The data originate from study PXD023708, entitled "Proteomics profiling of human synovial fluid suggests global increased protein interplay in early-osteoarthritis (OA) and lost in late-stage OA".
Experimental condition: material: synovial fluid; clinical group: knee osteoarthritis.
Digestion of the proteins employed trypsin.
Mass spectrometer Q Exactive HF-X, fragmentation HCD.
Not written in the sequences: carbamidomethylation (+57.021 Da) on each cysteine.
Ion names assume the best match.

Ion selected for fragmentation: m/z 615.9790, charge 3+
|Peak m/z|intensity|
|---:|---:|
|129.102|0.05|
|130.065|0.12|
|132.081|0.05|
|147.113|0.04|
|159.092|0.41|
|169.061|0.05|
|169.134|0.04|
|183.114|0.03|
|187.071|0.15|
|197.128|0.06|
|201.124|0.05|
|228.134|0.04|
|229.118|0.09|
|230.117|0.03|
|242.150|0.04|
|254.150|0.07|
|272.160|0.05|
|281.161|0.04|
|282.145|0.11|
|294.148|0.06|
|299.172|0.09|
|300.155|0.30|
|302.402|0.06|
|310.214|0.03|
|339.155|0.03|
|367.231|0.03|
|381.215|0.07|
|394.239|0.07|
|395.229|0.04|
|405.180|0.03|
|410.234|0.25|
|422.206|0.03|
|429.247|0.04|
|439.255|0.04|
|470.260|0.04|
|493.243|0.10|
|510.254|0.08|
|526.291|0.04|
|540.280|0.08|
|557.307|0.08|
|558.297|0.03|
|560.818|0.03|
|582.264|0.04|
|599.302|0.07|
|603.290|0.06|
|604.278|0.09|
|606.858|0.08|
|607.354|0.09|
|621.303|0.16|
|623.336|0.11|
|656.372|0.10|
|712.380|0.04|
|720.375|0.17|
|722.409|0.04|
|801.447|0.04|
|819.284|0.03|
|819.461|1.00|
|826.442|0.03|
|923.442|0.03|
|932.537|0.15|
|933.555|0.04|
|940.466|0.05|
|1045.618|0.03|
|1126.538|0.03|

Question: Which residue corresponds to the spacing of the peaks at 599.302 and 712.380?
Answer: The distance between the peaks is 113.078, which fits the residue mass of leucine or isoleucine (L/I), 113.084.

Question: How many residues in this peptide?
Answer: 15 amino acid residues.

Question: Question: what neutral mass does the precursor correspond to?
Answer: The neutral mass is 1844.915 Da, from (m/z − 1.00728) × 3.

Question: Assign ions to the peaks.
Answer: 147.113 -> y1 | 294.148 -> y2 | 422.206 -> y3 | 493.243 -> y4 | 621.303 -> y5 | 720.375 -> y6 | 229.118 -> b2 | 470.260 -> b4 | 599.302 -> b5 | 712.380 -> b6 | 826.442 -> b7 | 940.466 -> b8 | 1126.538 -> b9 | 129.102 -> y1-H2O | 405.180 -> y3-NH3 | 429.247 -> y4-CH4SO | 557.307 -> y5-CH4SO | 604.278 -> y5-NH3 | 656.372 -> y6-CH4SO | 923.442 -> b8-NH3 | 201.124 -> a2 | 159.092 -> immonium W

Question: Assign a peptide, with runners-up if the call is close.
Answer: LDLQEINNWVQAQM(ox)K (almost certain, 99%)
Probable second peptide in the scan: QGLLPVLESFK/2 at m/z 615.86, with 299.172 -> b3 | 381.215 -> y3 | 510.254 -> y4 | 623.336 -> y5 | 722.409 -> y6 | 819.461 -> y7 | 932.537 -> y8